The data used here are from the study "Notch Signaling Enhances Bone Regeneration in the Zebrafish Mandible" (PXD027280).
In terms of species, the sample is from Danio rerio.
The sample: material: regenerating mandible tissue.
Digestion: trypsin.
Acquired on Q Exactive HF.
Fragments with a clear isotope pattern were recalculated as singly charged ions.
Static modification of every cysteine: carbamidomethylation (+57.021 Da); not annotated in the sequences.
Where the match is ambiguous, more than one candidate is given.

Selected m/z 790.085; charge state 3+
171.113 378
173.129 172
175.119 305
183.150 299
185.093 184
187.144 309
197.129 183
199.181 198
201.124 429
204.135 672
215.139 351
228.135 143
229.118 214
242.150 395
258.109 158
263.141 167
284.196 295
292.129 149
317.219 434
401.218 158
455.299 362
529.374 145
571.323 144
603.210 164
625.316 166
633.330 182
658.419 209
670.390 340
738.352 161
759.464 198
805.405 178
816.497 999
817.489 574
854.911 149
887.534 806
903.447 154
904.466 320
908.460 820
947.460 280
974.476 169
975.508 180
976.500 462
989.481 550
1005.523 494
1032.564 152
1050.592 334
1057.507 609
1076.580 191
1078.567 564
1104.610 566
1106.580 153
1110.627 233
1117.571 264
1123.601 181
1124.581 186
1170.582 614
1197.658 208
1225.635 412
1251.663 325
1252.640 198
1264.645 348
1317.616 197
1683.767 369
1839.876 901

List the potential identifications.
DRVTVVFSTVFKDDDDVIIGK [near certain]

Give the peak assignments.
204.135: y2; 284.196: internal IIG; 317.219: y3; 529.374: y5; 571.323: b5; 670.390: b6; 805.405: b14²⁺; 989.481: y9; 1005.523: b9; 1104.610: b10; 1117.571: y10; 1251.663: b11; 1264.645: y11; 1839.876: b16

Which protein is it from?
Arp2/3 complex 34 kDa subunit (arpc2, Q6P2T5), residues 159 to 179.

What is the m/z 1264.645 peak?
The peak at m/z 1264.645 belongs to y11, i.e. the last 11 residues (FKDDDDVIIGK), charge 1+.

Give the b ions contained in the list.
b5, b6, b9, b10, b11, b14 and b16.